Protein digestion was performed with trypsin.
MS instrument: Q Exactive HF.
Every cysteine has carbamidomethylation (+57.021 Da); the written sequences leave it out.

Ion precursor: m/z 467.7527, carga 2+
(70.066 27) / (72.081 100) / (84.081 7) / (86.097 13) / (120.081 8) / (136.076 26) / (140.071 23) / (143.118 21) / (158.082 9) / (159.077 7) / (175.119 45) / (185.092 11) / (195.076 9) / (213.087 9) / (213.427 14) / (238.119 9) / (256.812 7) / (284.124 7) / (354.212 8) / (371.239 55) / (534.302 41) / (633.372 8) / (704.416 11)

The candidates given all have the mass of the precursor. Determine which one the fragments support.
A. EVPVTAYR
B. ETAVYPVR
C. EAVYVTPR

Choice B, ETAVYPVR.

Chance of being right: 0.99
Marked peaks:
70.07	immonium P
72.08	immonium V
136.08	immonium Y
175.12	y1
213.09	b2-H2O
284.12	b3-H2O
354.21	y3-NH3
371.24	y3
534.30	y4
633.37	y5